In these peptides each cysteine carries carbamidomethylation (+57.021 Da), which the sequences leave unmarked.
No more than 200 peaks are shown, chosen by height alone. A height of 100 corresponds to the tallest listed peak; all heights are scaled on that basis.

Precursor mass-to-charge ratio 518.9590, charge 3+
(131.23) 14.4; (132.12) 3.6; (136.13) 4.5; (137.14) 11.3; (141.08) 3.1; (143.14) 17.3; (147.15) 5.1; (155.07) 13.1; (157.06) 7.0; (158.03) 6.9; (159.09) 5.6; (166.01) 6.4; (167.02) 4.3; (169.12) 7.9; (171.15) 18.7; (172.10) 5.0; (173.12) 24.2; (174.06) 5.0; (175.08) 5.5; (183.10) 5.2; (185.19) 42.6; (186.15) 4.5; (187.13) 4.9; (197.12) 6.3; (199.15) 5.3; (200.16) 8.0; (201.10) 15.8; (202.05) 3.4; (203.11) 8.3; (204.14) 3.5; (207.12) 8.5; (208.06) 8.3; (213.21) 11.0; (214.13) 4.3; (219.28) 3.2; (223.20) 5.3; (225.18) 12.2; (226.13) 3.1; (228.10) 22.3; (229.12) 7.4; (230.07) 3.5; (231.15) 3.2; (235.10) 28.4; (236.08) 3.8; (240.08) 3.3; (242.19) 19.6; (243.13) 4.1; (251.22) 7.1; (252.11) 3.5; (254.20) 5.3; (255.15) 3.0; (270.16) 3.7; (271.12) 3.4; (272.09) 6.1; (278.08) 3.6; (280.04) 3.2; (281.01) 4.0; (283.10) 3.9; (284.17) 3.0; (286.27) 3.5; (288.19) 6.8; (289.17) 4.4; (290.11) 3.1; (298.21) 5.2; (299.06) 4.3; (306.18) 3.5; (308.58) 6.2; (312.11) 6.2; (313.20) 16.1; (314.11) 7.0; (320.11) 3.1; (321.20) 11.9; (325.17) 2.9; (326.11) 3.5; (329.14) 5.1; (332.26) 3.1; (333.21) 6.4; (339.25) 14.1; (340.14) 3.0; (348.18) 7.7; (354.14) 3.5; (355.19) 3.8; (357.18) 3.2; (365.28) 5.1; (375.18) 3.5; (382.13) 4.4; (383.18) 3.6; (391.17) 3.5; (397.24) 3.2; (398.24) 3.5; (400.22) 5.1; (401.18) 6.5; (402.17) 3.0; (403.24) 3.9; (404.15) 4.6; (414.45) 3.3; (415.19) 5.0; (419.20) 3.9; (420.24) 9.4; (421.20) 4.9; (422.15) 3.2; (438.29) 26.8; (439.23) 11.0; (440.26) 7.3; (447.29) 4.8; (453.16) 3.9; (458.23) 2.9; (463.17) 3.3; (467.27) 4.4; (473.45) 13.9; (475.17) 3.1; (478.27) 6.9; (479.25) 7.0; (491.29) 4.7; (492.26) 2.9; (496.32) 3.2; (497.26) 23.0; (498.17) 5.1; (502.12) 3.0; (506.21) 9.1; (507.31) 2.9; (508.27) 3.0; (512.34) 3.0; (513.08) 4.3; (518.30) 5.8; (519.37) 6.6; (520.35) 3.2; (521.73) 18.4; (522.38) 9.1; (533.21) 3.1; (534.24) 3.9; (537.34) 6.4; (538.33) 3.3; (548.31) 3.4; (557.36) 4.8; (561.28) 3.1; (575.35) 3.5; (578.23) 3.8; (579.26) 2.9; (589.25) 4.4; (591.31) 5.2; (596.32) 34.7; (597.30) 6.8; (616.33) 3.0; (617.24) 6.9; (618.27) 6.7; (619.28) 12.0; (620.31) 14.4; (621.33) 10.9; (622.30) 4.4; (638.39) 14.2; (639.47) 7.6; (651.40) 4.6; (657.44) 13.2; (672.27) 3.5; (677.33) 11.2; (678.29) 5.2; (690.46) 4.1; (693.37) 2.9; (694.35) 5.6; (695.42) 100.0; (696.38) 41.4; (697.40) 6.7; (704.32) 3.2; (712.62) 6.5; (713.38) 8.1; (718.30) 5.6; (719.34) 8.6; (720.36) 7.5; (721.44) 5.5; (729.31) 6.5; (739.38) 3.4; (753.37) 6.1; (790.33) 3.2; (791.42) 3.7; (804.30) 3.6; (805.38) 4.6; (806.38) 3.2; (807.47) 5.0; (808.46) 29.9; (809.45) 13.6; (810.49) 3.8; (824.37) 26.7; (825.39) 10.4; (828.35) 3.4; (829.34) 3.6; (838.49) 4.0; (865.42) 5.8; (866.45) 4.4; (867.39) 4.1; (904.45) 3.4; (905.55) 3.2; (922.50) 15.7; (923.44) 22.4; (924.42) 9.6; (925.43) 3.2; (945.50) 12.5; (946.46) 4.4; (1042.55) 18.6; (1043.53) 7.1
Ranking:
1. LQAEAPHIVVGTPGR[+10.0083] (0.99)
Modified residues: a heavy SILAC label on R15
Calculated monoisotopic mass: 1553.8553 Da
Error: -0.1 ppm
Matched intensity: 29%
Precursor neutral mass: 1553.855 Da
Order not shown by the fragments: L1-A3, E4-A5, G11-T12, P13-G14
Peak labels:
* 185.19 = y1
* 225.18 = b2-NH3 or y2-NH3
* 242.19 = y2 or b2
* 313.20 = b3
* 321.20 = y3-H2O
* 339.25 = y3
* 473.45 = y9^2+
* 497.26 = y5
* 498.17 = y5 isotope
* 521.73 = y10^2+
* 596.32 = y6
* 597.30 = y6 isotope
* 657.44 = y13^2+ or b13^2+
* 695.42 = y7
* 696.38 = y7 isotope
* 808.46 = y8
* 809.45 = y8 isotope
* 945.50 = y9
* 946.46 = y9 isotope
* 1042.55 = y10
* 1043.53 = y10 isotope

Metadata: The material is from Homo sapiens. Instrument used: Orbitrap Fusion. Fragment tolerance: 0.5 m/z.